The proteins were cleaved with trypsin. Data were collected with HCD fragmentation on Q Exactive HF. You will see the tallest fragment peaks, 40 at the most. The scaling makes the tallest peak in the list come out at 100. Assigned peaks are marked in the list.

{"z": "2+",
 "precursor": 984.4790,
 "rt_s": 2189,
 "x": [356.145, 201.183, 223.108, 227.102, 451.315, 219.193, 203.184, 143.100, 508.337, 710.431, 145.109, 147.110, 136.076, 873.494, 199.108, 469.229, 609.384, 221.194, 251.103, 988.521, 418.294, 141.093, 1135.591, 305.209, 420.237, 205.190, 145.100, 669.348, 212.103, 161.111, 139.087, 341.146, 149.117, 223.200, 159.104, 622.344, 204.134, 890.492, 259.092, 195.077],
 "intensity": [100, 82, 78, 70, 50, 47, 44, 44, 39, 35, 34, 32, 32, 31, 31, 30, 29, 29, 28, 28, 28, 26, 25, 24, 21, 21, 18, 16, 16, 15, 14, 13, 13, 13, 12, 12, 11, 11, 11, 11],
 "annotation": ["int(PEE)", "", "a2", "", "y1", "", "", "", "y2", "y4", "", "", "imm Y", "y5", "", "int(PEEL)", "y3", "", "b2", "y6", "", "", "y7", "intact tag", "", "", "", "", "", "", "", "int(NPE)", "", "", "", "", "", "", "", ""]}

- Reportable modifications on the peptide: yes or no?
  Yes. Modification list: an iTRAQ 8-plex tag on K14.

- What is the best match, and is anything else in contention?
  SYNPEELFDYTTGK[iTRAQ8plex]
Assignment confidence: 0.99

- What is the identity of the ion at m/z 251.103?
  The peak at m/z 251.103 is b2: the first 2 residues (SY), charge 1+.

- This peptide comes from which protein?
  Probable phosphoketolase (MAE_34870, B0JMM4), residues 341 to 354.

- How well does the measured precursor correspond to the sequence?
  From the calculated m/z, 984.4806, an error of -1.6 ppm follows.

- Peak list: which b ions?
  b2.